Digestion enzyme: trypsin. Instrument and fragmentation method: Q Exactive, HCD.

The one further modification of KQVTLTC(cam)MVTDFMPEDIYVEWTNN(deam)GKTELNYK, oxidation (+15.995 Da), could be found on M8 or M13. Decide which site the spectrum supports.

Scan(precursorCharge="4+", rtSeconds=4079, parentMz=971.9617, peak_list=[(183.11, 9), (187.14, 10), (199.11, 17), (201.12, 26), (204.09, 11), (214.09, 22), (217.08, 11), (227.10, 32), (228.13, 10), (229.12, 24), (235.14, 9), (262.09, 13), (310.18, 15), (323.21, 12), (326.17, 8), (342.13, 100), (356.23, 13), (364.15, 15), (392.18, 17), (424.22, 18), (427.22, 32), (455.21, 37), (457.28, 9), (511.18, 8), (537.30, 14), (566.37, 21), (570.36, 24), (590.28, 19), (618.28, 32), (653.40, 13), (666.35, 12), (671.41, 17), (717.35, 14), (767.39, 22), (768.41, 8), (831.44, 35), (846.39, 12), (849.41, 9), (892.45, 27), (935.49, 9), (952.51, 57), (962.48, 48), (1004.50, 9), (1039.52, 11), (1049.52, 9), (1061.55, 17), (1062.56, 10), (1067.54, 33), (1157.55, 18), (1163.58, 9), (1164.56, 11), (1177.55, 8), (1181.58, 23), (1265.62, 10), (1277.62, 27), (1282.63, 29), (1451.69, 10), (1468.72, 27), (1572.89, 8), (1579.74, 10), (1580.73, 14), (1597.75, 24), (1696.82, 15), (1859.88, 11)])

M13 bears the modification, and the peptide is KQVTLTC(cam)MVTDFM(ox)PEDIYVEWTNN(deam)GKTELNYK. A fit to b8 at 962.48, b9 at 1061.55 and b11 at 1277.62 is obtained with M13 and not with M8.

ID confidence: 98%
Marked peaks: 183.11 = int. VT-H2O; 199.11 = int. PE-CO; 201.12 = int. VT; 217.08 = int. TD; 227.10 = int. PE; 228.13 = int. QV; 229.12 = int. DI; 262.09 = int. TC(cam); 310.18 = y2; 342.13 = int. PED; 356.23 = b3; 364.15 = int. TDF; 392.18 = int. DIY; 424.22 = y3; 455.21 = int. PEDI; 457.28 = b4; 511.18 = int. TDFM(ox); 537.30 = y4; 570.36 = b5; 618.28 = int. PEDIY; 653.40 = b6-H2O; 666.35 = y5; 671.41 = b6; 717.35 = int. PEDIYV; 767.39 = y6; 831.44 = b7; 935.49 = y8-NH3; 952.51 = y8; 962.48 = b8; 1049.52 = y9-H2O; 1061.55 = b9; 1067.54 = y9; 1157.55 = y19++; 1163.58 = y10-H2O; 1164.56 = y10-NH3; 1181.58 = y10; 1265.62 = y11-NH3; 1277.62 = b11; 1282.63 = y11; 1451.69 = y12-NH3; 1468.72 = y12; 1579.74 = y13-H2O; 1580.73 = y13-NH3; 1597.75 = y13; 1696.82 = y14; 1859.88 = y15